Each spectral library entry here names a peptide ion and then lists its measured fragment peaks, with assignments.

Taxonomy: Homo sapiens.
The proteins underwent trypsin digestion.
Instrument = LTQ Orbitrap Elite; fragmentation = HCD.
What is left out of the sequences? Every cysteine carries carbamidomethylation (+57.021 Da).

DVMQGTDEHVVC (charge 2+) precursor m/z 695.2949
187.1075 [100] <a2>,
215.1027 [53] <b2>,
179.0483 [45] <y1>,
639.2718 [43],
916.3807 [38] <y8>,
260.1063 [24] <y2-H2O>,
1027.4167 [24] <y9-NH3>,
540.2038 [20],
738.3398 [19],
750.3055 [19],
149.0742 [17],
651.2359 [16],
898.3698 [15] <y8-H2O>,
278.1153 [14] <y2>,
611.2776 [12],
849.3740 [12],
159.1119 [10],
514.2477 [9] <y4>,
1175.4802 [9] <y10>,
799.2993 [9],
133.0428 [9] <imm C(cam)>,
129.1020 [9],
767.3301 [9],
1028.4038 [8],
346.1437 [8] <b3>,
643.2906 [7] <y5>,
1026.4403 [7] <y9-H2O>,
162.0219 [7],
237.1351 [7] <internal HV>,
582.2487 [7],
159.0927 [6],
512.2110 [6],
243.0788 [6],
668.2630 [6],
267.1081 [6] <internal EH>,
997.4393 [6],
513.7157 [6] <y9-H2O++>,
481.2034 [5] <internal DEHV>,
1044.4359 [5] <y9>,
870.3788 [5],
136.0751 [5],
301.1203 [5],
758.3133 [5] <y6>,
127.0862 [5],
483.1847 [5] <internal TDEH>,
1013.4019 [5] <b9>,
623.2388 [5],
366.1761 [5] <internal EHV>,
382.1365 [4] <internal DEH>,
142.0860 [4],
866.3965 [4],
173.1280 [4],
621.2639 [4],
1112.4728 [4] <b10>,
859.3644 [4] <y7>,
363.1693 [4],
120.0801 [4],
650.2468 [4],
625.2682 [4] <y5-H2O>,
722.3087 [3],
710.3458 [3],
317.1255 [3] <internal MQG>,
720.3388 [3],
147.1125 [3],
169.0956 [3],
749.3356 [3],
1009.4078 [3],
764.2658 [3],
1089.5217 [3],
570.7315 [3],
574.3049 [3],
881.3585 [3],
580.2693 [3],
522.1910 [3],
831.3647 [3],
848.3846 [3],
985.3973 [3] <a9>,
531.2154 [2] <b5>,
746.3890 [2],
449.6897 [2] <y8-H2O++>,
314.1337 [2],
642.3113 [2],
579.7288 [2] <y10-NH3++>,
546.2822 [2],
1084.4684 [2] <a10>,
1157.4637 [2] <y10-H2O>,
185.0914 [2],
657.3270 [2],
261.1065 [2],
130.0652 [2],
515.2436 [2],
771.2975 [2],
522.7200 [2] <y9++>,
639.1351 [2],
1211.5314 [2] <b11>,
880.3585 [2],
328.1326 [2] <b3-H2O>,
336.2014 [2] <internal HVV>,
209.1390 [2] <internal HV-CO>,
141.0658 [2]
Certainty: 0.99